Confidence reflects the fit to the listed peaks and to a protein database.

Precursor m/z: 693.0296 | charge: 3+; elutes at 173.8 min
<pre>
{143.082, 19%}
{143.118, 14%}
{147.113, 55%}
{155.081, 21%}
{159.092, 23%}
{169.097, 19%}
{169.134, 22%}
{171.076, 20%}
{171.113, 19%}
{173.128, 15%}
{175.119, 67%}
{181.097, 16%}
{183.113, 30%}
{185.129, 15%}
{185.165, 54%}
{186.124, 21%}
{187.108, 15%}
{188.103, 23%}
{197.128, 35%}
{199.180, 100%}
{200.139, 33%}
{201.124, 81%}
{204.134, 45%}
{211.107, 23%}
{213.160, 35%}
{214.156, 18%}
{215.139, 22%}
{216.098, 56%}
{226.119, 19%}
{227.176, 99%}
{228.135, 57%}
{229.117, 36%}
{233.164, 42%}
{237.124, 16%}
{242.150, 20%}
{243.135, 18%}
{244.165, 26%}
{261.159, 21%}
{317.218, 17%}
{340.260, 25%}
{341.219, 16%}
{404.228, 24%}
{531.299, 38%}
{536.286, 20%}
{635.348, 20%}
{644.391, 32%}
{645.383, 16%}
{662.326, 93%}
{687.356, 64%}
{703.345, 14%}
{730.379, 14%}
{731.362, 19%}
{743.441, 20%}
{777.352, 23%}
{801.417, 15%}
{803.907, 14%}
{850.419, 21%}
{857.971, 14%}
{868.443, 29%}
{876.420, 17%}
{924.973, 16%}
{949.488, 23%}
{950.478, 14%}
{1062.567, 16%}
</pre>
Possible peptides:
  DLLEFPRDDIEVVYTPR, probability 90%
Formula: C94H145N23O30
Calculated monoisotopic mass: 2076.0528 Da
Precursor error: +6.8 ppm
Matched intensity: 20%
Backbone bonds with an ion: 7 of 16
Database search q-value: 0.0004
From protein: Dedicator of cytokinesis 7 (DOCK7, A0A674HKG3)
Protein positions: 78-94
Organism: Taeniopygia guttata
Order not shown by the fragments: D1-L2, P6-V12, Y14-P16
Assignments:
<pre>
{143.082, 19%} (n/a)
{143.118, 14%} (n/a)
{147.113, 55%} (n/a)
{155.081, 21%} (n/a)
{159.092, 23%} (n/a)
{169.097, 19%} (n/a)
{169.134, 22%} (n/a)
{171.076, 20%} (n/a)
{171.113, 19%} (n/a)
{173.128, 15%} (n/a)
{175.119, 67%} (y1)
{181.097, 16%} (n/a)
{183.113, 30%} (n/a)
{185.129, 15%} (n/a)
{185.165, 54%} (n/a)
{186.124, 21%} (n/a)
{187.108, 15%} (n/a)
{188.103, 23%} (n/a)
{197.128, 35%} (n/a)
{199.180, 100%} (n/a)
{200.139, 33%} (n/a)
{201.124, 81%} (a2)
{204.134, 45%} (n/a)
{211.107, 23%} (b2-H2O)
{213.160, 35%} (n/a)
{214.156, 18%} (n/a)
{215.139, 22%} (n/a)
{216.098, 56%} (n/a)
{226.119, 19%} (n/a)
{227.176, 99%} (n/a)
{228.135, 57%} (n/a)
{229.117, 36%} (b2)
{233.164, 42%} (n/a)
{237.124, 16%} (n/a)
{242.150, 20%} (n/a)
{243.135, 18%} (n/a)
{244.165, 26%} (n/a)
{261.159, 21%} (n/a)
{317.218, 17%} (n/a)
{340.260, 25%} (n/a)
{341.219, 16%} (n/a)
{404.228, 24%} (n/a)
{531.299, 38%} (n/a)
{536.286, 20%} (y4)
{635.348, 20%} (y5)
{644.391, 32%} (n/a)
{645.383, 16%} (n/a)
{662.326, 93%} (n/a)
{687.356, 64%} (p-NH3³⁺)
{703.345, 14%} (n/a)
{730.379, 14%} (y12²⁺)
{731.362, 19%} (n/a)
{743.441, 20%} (n/a)
{777.352, 23%} (n/a)
{801.417, 15%} (n/a)
{803.907, 14%} (y13²⁺)
{850.419, 21%} (n/a)
{857.971, 14%} (n/a)
{868.443, 29%} (y14²⁺)
{876.420, 17%} (n/a)
{924.973, 16%} (y15²⁺)
{949.488, 23%} (n/a)
{950.478, 14%} (n/a)
{1062.567, 16%} (n/a)
</pre>

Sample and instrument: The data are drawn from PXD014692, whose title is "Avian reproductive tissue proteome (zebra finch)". The sample was sourced from Taeniopygia guttata. Sample details: run type: fraction series; extract: RIPA buffer protein extract, SDS-PAGE in-gel tryptic digest. Digested with trypsin. Tandem mass spectra were obtained on Q Exactive by means of HCD fragmentation.